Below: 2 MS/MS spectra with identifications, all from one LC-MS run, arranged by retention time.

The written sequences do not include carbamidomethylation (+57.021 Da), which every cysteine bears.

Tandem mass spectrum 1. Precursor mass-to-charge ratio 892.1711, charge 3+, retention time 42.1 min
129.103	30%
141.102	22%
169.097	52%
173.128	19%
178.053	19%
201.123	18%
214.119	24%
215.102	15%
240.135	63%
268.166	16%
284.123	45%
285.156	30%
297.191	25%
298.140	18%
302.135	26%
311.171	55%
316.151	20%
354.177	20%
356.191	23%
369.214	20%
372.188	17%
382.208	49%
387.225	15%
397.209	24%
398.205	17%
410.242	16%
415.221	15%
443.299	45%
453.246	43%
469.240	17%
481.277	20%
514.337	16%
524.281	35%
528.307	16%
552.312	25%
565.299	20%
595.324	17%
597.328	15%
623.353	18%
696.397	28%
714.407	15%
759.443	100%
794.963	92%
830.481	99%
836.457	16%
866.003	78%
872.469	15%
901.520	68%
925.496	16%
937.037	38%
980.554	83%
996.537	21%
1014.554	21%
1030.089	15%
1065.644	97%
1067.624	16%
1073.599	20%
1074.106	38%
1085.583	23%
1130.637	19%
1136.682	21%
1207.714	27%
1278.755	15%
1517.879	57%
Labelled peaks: {"443.30": "y4", "514.34": "y5", "1065.64": "y12", "1136.68": "y13", "1207.71": "y14", "1278.76": "y15", "1517.88": "y18", "759.44": "y18^2", "794.96": "y19^2", "830.48": "y20^2", "866.00": "y21^2", "901.52": "y22^2", "937.04": "y23^2", "980.55": "y24^2", "1030.09": "y25^2", "1073.60": "y26^2", "215.10": "b2", "302.14": "b3", "415.22": "b4", "528.31": "b5", "714.41": "b7", "872.47": "b9", "1014.55": "b11", "1085.58": "b12", "129.10": "y1-H2O", "284.12": "b3-H2O", "397.21": "b4-H2O", "597.33": "b6-H2O", "696.40": "b7-H2O", "925.50": "b10-H2O", "996.54": "b11-H2O", "387.23": "a4", "141.10": "AP-CO internal", "169.10": "AP internal", "173.13": "SI-CO internal", "201.12": "SI internal", "214.12": "AAA internal", "240.14": "AAP internal", "268.17": "APV internal", "285.16": "AAAA internal", "297.19": "PAK internal", "298.14": "DSI-H2O internal", "311.17": "AAAP internal", "316.15": "DSI internal", "382.21": "PAAAA internal", "410.24": "PVAAA internal", "453.25": "PAAAAA internal", "481.28": "PVAAAA internal", "1074.11": "y26^2 13C"}
Peptide candidates:
* VDSILSVSAAAAAPAAAAAPVAAAAAAPAKK isolated at M+1 [99%]
Protein match: 60S acidic ribosomal protein P1 beta (rplp1B, Q54JK3) | Position in protein: 51-81 | Species: Dictyostelium discoideum | Order not fixed by the main ion series: V1-D2, P14-A16, P20-A26, P28-K31

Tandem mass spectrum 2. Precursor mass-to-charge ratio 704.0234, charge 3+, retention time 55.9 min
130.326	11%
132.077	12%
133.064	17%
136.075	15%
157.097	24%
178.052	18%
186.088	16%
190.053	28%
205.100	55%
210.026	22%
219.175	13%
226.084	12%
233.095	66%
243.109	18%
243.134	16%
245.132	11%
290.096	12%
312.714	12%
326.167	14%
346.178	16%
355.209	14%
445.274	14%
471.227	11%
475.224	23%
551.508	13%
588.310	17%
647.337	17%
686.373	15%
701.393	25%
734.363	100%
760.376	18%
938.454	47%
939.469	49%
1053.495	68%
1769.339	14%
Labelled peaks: {"445.27": "y4", "647.34": "y6", "734.36": "y7", "938.45": "y9", "1053.50": "y10", "233.10": "b2", "346.18": "b3", "475.22": "b4", "588.31": "b5", "701.39": "b6", "205.10": "a2", "186.09": "AN internal", "243.11": "NQ internal", "243.13": "LE internal", "245.13": "ML internal", "290.10": "SSD internal"}
Peptide candidates:
* TMLELLNQLDGFSSDANIK isolated at M+1 [99%]
Protein match: 26S proteasome regulatory subunit 6A homolog (psmC3, Q54PN7) | Position in protein: 291-309 | Species: Dictyostelium discoideum | Order not fixed by the main ion series: T1-M2, N7-L9, G11-F12, S14-D15, A16-K19

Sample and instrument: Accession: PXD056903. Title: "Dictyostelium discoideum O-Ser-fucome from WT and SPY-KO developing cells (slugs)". The specimen is from Dictyostelium discoideum. O-fucosylated proteins of Dictyostelium discoideum slugs were captured by immunoprecipitation with anti-O-Ser-fucose antibodies. Wild-type AX3 was compared with a spy knockout lacking the O-fucosyltransferase, using three biological replicates with three technical replicates each. Anti-FOS antibody bead immunoprecipitation from CHAPS lysate, elution with methylfucoside in urea, reduction, alkylation, LysC/trypsin digestion, C18 cleanup; nanoLC 75 min gradient, Q Exactive Plus, stepped HCD, top 20. Cleavage enzyme: trypsin. Recorded with HCD fragmentation (instrument: Q Exactive Plus).